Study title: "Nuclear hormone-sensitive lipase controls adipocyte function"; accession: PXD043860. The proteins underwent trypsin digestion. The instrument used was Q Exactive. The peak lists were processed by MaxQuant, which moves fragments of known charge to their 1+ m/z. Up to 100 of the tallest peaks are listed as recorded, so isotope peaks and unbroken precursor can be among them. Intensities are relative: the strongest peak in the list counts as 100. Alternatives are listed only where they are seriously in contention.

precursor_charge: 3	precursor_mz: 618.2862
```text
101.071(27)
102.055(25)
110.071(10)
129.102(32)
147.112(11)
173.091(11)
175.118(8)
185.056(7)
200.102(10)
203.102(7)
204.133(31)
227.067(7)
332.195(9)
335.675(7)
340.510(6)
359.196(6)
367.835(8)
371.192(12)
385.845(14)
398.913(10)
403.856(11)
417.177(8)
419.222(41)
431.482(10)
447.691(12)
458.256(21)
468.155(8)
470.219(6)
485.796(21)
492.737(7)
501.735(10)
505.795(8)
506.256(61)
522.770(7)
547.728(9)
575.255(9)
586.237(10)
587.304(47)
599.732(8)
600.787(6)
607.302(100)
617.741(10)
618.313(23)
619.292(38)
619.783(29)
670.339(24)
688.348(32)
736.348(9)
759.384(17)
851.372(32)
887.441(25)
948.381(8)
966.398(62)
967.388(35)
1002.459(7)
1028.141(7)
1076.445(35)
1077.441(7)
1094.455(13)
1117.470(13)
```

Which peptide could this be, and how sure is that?
KETVETAQDDETSSQGK (near certain)

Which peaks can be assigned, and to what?
101.071 = Imm-Q; 102.055 = Imm-E; 129.102 = y1-H2O; 147.112 = y1; 173.091 = int. TA; 200.102 = int. AQ; 204.133 = y2; 332.195 = y3; 335.675 = b6-H2O++; 359.196 = b3; 371.192 = b7-H2O++; 417.177 = y8-H2O++; 419.222 = y4; 458.256 = b4; 492.737 = b9-H2O++; 501.735 = b9++; 506.256 = y5; 547.728 = y10++; 587.304 = b5; 607.302 = y6; 670.339 = b6-H2O; 688.348 = b6; 736.348 = y7; 759.384 = b7; 851.372 = y8; 887.441 = b8; 948.381 = y9-H2O; 966.398 = y9; 1002.459 = b9; 1076.445 = y10-H2O; 1077.441 = y10-H2O isotope; 1094.455 = y10

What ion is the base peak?
m/z 607.302 is labelled y6, which refers to the last 6 residues (TSSQGK), charge 1+.

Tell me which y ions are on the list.
y1, y2, y3, y4, y5, y6, y7, y8, y9 and y10.

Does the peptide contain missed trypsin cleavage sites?
1, on the C-terminal side of K1.

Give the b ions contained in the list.
b3, b4, b5, b6, b7, b8 and b9.